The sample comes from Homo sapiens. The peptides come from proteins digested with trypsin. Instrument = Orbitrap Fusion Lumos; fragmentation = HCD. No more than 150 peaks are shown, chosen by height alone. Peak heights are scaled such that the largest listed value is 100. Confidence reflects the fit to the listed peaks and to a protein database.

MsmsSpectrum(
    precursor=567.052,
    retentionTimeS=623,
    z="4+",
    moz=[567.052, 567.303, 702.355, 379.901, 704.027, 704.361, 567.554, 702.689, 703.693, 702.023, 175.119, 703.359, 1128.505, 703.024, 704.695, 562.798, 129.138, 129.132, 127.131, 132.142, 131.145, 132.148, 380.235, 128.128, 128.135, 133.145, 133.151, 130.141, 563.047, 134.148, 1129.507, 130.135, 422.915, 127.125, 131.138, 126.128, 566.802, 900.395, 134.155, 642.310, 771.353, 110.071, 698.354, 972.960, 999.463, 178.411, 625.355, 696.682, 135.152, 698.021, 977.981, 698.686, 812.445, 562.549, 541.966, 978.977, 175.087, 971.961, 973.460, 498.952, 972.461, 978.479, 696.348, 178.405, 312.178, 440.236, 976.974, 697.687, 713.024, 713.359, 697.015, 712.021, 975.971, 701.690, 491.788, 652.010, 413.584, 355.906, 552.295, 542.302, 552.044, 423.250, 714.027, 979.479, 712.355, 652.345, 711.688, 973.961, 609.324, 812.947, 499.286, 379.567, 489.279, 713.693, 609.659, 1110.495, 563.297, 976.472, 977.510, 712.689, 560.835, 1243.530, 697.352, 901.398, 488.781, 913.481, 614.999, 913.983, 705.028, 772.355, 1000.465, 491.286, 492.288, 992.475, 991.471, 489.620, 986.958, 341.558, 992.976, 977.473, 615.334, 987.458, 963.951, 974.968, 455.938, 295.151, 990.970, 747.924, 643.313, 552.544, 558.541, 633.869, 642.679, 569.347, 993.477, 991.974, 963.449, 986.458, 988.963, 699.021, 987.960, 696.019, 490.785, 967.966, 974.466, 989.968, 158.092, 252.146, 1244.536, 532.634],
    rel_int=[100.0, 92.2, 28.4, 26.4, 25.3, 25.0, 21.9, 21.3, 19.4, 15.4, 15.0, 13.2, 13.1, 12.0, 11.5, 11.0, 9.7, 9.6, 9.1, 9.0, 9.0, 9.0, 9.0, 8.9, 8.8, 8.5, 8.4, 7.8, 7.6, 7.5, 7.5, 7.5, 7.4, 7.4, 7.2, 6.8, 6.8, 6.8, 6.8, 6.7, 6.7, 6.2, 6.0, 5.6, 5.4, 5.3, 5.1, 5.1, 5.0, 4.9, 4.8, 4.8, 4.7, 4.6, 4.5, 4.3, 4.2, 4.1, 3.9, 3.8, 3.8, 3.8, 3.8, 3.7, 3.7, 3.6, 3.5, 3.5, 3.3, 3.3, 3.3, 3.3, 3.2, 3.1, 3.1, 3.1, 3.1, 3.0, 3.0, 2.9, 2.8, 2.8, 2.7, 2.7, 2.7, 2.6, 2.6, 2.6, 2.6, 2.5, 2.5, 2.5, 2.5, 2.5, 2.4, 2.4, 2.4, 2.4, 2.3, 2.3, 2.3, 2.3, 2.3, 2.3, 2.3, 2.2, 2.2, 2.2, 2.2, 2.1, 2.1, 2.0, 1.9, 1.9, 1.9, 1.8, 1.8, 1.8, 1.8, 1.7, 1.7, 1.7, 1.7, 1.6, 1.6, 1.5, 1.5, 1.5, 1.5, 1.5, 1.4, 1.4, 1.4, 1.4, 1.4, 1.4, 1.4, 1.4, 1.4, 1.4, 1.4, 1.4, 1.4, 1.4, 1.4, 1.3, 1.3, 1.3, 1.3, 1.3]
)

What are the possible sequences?
[TMTpro]-RK[TMTpro]EDEVEEW[Oxidation]QHR
Probability: 90%
Not ruled out: nothing close

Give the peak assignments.
immonium H: 110.07
reporter ion: 126.13
reporter ion: 127.13
reporter ion: 127.13
reporter ion: 128.13
reporter ion: 128.14
reporter ion: 129.13
reporter ion: 129.14
reporter ion: 130.14
reporter ion: 130.14
reporter ion: 131.14
reporter ion: 131.15
reporter ion: 132.14
reporter ion: 132.15
reporter ion: 133.15
reporter ion: 133.15
reporter ion: 134.15
reporter ion: 134.16
reporter ion: 135.15
y1-NH3: 158.09
y1: 175.12
y2-NH3: 295.15
y2: 312.18
b3+++: 341.56
b4+++: 379.90
b4+++ 13C: 380.24
b5+++: 422.92
b5+++ 13C: 423.25
y3: 440.24
b6+++: 455.94
b7+++: 498.95
b7+++ 13C: 499.29
b8+++: 541.97
b8+++ 13C: 542.30
b4-NH3++: 560.84
parent-H2O++++: 562.55
parent-NH3++++: 562.80
parent-NH3++++ 13C: 563.05
parent-NH3++++ 13C2: 563.30
parent++++: 567.05
parent++++ 13C: 567.30
parent++++ 13C2: 567.55
b4++: 569.35
b9+++: 609.32
b9+++ 13C: 609.66
b5-NH3++: 625.36
b5++: 633.87
y4: 642.31
y4 13C: 643.31
b10+++: 652.01
b10+++ 13C: 652.35
b7++: 747.92
y5: 771.35
y5 13C: 772.36
b8++: 812.45
b8++ 13C: 812.95
y6: 900.40
y6 13C: 901.40
b9++: 913.48
b9++ 13C: 913.98
b10++: 977.51
y7: 999.46
y7 13C: 1000.47
y8-H2O: 1110.50
y8: 1128.51
y8 13C: 1129.51
y9: 1243.53
y9 13C: 1244.54

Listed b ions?
b3, b4, b5, b6, b7, b8, b9 and b10.

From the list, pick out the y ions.
y1, y2, y3, y4, y5, y6, y7, y8 and y9.

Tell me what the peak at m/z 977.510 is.
m/z: 977.510 | Ion: b10++ | Description: the first 10 residues (RKEDEVEEWQ), charge 2+

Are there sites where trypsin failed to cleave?
Total missed: 2 (after R1 and K2).